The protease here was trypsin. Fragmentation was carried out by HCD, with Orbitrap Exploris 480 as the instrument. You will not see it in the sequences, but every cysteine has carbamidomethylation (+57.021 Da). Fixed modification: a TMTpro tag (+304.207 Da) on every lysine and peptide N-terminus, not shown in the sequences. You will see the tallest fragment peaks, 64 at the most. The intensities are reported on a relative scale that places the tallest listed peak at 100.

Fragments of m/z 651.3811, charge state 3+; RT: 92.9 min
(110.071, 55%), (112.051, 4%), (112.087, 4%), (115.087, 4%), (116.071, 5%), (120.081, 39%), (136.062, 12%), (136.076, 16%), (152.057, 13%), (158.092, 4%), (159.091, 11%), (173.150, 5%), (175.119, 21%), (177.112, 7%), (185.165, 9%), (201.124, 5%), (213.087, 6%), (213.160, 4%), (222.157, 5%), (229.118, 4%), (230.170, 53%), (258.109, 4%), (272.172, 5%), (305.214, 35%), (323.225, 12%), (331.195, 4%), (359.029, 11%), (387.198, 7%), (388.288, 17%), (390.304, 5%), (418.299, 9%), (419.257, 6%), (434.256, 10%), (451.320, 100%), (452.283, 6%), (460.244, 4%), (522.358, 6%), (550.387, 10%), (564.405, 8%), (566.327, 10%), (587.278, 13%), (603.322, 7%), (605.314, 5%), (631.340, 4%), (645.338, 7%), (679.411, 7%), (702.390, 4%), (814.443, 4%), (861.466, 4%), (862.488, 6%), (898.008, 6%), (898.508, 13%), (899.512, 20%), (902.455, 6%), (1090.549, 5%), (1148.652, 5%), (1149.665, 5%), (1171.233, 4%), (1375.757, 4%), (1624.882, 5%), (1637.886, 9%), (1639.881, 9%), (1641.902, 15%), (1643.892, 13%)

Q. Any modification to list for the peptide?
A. The answer is no.

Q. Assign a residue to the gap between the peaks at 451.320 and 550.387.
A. Gap 99.067: valine (V), residue mass 99.068.

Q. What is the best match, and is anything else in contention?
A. EVDRDIEQIVK (very high, 98%)

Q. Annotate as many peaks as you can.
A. 451.320 [y1], 550.387 [y2], 434.256 [b1], 460.244 [b5²⁺], 645.338 [b8²⁺], 452.283 [y5-NH3²⁺], 566.327 [y7-NH3²⁺], 902.455 [b5-NH3], 112.087 [Imm-R-NH3], 305.214 [tag ion]

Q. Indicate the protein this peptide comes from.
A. LysM and putative peptidoglycan-binding domain-containing protein 3 (LYSMD3, Q7Z3D4), residues 163 to 173.

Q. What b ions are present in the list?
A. b1, b5 and b8.